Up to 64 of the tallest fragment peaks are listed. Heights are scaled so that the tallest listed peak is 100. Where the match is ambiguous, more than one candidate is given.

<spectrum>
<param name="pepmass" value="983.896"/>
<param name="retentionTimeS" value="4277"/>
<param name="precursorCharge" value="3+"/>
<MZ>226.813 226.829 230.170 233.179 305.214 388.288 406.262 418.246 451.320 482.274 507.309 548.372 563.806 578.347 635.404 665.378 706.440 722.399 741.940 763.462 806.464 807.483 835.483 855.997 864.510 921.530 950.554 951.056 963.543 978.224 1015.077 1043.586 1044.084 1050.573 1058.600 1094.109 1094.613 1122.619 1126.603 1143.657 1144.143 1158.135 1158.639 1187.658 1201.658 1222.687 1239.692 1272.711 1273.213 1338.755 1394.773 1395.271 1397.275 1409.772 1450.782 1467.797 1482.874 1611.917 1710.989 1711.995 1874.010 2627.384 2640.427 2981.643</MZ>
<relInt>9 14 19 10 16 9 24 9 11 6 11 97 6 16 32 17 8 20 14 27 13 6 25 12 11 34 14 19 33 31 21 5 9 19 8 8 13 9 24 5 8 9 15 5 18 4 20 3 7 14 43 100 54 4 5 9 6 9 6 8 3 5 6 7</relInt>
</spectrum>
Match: (tmtpro)-TTASGLQYIVEK(tmtpro)EGTGASPK(tmtpro)
Assignment confidence: firm
Modified residues: a TMTpro tag on the N-terminus, a TMTpro tag on K12 and a TMTpro tag on K20 | Chemical formula: C112[13C]21H220N26[15N]6O41 | Theoretical neutral mass: 2948.6640 Da | Matched intensity: 68% | Backbone bonds with an ion: 19 of 19 | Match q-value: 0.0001 | Source protein: Peptidyl-prolyl cis-trans isomerase (fkpA, Q6MK44) | Location: 117-136 | Species: Bdellovibrio bacteriovorus | Measured neutral mass: 2948.666 Da | Stretches of unproven order: none
Labelled peaks: 305.214: tag ion, 406.262: b1, 451.320: y1, 507.309: b2, 548.372: y2, 578.347: b3, 635.404: y3, 665.378: b4, 706.440: y4, 722.399: b5, 741.940: y9++, 763.462: y5, 806.464: y10++, 807.483: a6, 835.483: b6, 855.997: y11++, 864.510: y6, 921.530: y7, 950.554: b12++, 951.056: b12++ isotope, 963.543: b7, 978.224: precursor-NH3+++, 1015.077: b13++, 1043.586: b14++, 1044.084: b14++ isotope, 1050.573: y8, 1094.109: b15++, 1094.613: b15++ isotope, 1122.619: b16++, 1126.603: b8, 1158.135: b17++, 1158.639: b17++ isotope, 1201.658: b18++, 1239.692: b9, 1272.711: y19++, 1273.213: y19++ isotope, 1338.755: b10, 1450.782: b11-NH3, 1467.797: b11, 1482.874: y9, 1611.917: y10, 1710.989: y11, 1711.995: y11 isotope

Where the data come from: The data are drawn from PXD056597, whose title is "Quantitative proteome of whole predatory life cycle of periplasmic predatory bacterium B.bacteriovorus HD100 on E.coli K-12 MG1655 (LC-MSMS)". The sample was taken from Bdellovibrio bacteriovorus HD100. Experimental condition: strain: HD100 and K-12 MG1655; material: cell pellet; genotype: wild type; medium: Ca/HEPES buffer. Protein digestion was performed with trypsin. Note that the instrument was Orbitrap Fusion Lumos.